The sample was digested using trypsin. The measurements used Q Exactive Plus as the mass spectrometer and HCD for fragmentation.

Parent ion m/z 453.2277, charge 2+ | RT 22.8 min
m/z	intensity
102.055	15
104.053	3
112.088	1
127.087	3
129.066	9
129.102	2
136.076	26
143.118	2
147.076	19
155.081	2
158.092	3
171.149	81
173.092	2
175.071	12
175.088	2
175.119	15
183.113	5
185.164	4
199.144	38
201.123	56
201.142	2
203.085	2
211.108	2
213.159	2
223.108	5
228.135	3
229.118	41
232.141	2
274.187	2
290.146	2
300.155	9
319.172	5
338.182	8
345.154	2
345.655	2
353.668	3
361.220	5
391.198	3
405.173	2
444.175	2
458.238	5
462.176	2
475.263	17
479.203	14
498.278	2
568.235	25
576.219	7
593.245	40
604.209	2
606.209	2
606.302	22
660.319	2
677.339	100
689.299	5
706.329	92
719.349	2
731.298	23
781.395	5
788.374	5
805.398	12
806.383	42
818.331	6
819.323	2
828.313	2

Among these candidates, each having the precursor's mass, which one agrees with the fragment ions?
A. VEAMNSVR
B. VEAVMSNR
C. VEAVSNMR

Choose A, VEAMNSVR.

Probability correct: 99%
Fragment matches:
- 677.339: y6
- 201.123: a2
- 806.383: y7
- 229.118: b2
- 606.302: y5
- 475.263: y4
- 102.055: imm E
- 175.119: y1
- 300.155: b3
- 361.220: y3
- 788.374: y7-H2O
- 458.238: y4-NH3
- 104.053: imm M
- 158.092: y1-NH3
- 660.319: y6-NH3
- 274.187: y2
- 211.108: b2-H2O
- 112.088: imm R-NH3
Likely interfering peptide: VVINC(cam)SGR, charge 2, m/z 452.74; its peaks: b2 199.144, y2 232.141, y3 319.172, y4 479.203, y5 593.245, y6 706.329, y7 805.398